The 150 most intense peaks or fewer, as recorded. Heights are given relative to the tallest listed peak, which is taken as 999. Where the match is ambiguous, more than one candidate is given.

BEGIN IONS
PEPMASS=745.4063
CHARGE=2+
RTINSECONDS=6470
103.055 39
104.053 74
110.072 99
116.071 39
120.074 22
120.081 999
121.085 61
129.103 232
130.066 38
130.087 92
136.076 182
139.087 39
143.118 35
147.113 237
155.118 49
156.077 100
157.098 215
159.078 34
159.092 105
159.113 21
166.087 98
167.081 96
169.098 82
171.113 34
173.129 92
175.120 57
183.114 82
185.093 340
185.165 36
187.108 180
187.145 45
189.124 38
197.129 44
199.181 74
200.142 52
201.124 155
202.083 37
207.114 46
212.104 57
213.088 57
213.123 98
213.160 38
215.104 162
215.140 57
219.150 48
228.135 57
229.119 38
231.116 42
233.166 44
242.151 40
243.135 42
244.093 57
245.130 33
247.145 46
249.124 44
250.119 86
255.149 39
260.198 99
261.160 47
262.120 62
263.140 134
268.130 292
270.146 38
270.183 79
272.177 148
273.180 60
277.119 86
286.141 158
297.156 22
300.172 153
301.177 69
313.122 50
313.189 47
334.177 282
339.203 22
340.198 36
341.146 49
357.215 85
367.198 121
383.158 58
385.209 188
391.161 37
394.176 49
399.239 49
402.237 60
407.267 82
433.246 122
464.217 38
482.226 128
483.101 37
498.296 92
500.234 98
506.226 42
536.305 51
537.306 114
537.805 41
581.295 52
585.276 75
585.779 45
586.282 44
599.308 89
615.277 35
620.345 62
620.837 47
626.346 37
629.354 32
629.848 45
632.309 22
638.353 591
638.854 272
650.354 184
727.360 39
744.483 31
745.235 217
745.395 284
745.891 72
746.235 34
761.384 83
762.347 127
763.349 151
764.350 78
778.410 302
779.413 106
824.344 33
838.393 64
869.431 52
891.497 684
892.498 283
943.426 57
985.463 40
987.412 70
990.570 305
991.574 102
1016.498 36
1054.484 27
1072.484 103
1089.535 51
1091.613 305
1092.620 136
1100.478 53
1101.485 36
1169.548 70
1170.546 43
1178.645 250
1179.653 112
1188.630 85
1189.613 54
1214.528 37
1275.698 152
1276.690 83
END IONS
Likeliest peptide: VDPSTVIQNEFIK
Conf.: almost certain, 99%
Calculated mass: 1488.7824 Da
Precursor mass error: +10.5 ppm
Matched intensity: 58%
Backbone bonds with an ion: 11 of 12
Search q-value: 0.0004
Organism: Nematostella vectensis
Precursor neutral mass: 1488.798 Da
Residues the ladder does not order: V1-D2
Fragment ions: 120.081 immonium F, 891.497 y7, 638.353 y11^2, 185.093 internal-PS, 990.570 y8, 1091.613 y9, 778.410 y6, 268.130 internal-PST-H2O, 892.498 y7 13C, 638.854 y11^2 13C, 1178.645 y10, 147.113 y1, 129.103 y1-H2O, 157.098 internal-PS-CO, 385.209 internal-PSTV, 650.354 y5, 187.108 a2, 215.104 b2, 286.141 internal-PST, 201.124 internal-TV, 1275.698 y11, 1092.620 y9 13C, 482.226 b5-H2O, 537.306 y9-H2O^2, 1179.653 y10 13C, 779.413 y6 13C, 991.574 y8 13C, 260.198 y2, 500.234 b5, 167.081 internal-PS-H2O, 173.129 internal-TV-CO, 130.087 y1-NH3, 498.296 internal-PSTVI, 599.308 b6, 277.119 internal-EF, 761.384 y6-NH3, 407.267 y3, 183.114 internal-TV-H2O, 121.085 immonium F 13C, 213.088 internal-DP, 244.093 internal-NE, 581.295 b6-H2O, 536.305 y4, 261.160 internal-FI, 233.166 internal-FI-CO, 249.124 internal-EF-CO, 537.805 y9-H2O^2 13C, 242.151 internal-IQ, 213.160 internal-VI, 391.161 internal-NEF, 185.165 internal-VI-CO, 629.354 y11-H2O^2

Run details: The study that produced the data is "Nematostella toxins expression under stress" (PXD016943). This one is from Nematostella vectensis. Experimental condition: material: whole polyps (3 females pooled); strain: North Carolina population; treatment: control (20 °C, normal conditions). The digest was prepared with trypsin. Precursors were fragmented using HCD; instrument: Q Exactive.